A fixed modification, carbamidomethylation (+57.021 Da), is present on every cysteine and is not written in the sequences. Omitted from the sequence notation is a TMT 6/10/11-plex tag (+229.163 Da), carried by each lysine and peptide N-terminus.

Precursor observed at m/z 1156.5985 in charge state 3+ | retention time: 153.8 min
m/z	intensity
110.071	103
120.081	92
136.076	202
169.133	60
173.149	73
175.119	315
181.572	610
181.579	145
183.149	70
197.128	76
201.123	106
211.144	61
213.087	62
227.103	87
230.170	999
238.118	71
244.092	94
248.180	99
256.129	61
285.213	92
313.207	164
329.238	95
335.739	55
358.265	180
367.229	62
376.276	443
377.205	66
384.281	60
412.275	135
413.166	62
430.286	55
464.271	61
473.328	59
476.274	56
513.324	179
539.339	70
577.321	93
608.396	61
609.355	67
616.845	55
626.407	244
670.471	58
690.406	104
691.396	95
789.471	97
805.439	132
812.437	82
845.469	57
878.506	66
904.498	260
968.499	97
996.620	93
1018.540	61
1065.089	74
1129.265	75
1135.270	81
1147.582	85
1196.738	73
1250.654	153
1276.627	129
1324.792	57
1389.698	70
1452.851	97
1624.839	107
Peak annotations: Y immonium (136.076), y1 (175.119), whole tag (230.170), y2-H2O (313.207), y5++ (335.739), b1 (377.205), b2-CH4SO (412.275), b2 (476.274), b3-CH4SO (513.324), b3 (577.321), b4-CH4SO (626.407), y5 (670.471), b4 (690.406), b5-CH4SO (789.471), y16++ (878.506), b6-CH4SO (904.498), b6 (968.499), y8-NH3 (996.620), b7-CH4SO (1018.540), p-CH4SO+++ (1135.270), b8-CH4SO (1147.582), y10-NH3 (1196.738), y23++ (1250.654), b9-CH4SO (1276.627), y11-NH3 (1324.792), y25++ (1389.698), y13-NH3 (1452.851)
Shortlist: {"M[+15.9949]VTLYDNEEVGSESAQGAQSLLTELILRR": 0.90}
Modifications: oxidation on M1
Formula: C145[13C]4H248N39[15N]O52S
Intensity explained: 51%
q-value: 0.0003
Neutral mass: 3466.774 Da

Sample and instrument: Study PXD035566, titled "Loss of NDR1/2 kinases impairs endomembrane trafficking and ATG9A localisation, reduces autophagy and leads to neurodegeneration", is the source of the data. Derived from Mus musculus. Sample conditions: strain: C57BL/6J background; material: hippocampus; time: postnatal day 20; extract: total proteome (phospho-enrichment flow-through), high-pH reversed-phase fraction; tmt mix: 5 control and 5 Ndr1/2 double knockout hippocampi; fraction: high-pH fraction 4. The digest was prepared with trypsin. These are HCD spectra acquired on Orbitrap Eclipse.